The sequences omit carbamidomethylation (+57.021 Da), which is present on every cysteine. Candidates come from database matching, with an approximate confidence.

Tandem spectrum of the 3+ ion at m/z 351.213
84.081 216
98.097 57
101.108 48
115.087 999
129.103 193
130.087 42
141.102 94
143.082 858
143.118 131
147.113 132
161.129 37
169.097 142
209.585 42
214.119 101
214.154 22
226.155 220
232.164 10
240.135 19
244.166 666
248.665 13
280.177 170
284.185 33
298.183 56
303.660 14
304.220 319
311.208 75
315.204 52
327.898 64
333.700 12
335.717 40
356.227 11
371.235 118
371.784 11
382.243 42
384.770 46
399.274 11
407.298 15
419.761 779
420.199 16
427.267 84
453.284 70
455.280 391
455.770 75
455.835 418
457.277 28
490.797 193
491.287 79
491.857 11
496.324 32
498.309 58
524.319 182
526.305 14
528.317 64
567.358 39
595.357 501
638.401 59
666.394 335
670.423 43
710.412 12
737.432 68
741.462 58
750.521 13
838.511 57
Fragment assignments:
115.087  a2+
130.087  y1-NH3+
143.082  b2+
147.113  y1+
214.119  b3+
280.177  y8+++
333.700  b7++
335.717  y6++
419.761  y8++
455.280  y9++
490.797  y10++
638.401  a7+
666.394  b7+
670.423  y6+
838.511  y8+
Interpretation: AAAAPRKPAAK [more likely than not, 65%] / AAAPARKPAAK [less likely, 20%]
Measured neutral mass: 1050.617 Da

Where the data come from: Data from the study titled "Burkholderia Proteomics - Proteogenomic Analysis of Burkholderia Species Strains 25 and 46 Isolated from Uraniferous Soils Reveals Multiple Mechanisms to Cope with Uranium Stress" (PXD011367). The biological source of the sample is Burkholderia sp. H5.7(2011). The sample: strain: SRS-46; genome: SAMN08567954; material: cells; treatment: untreated (no uranium); dose: 0 µM uranium; time: 1 day; medium: 4 M medium with 0.04% yeast extract. Digestion: trypsin. The instrument was Q Exactive.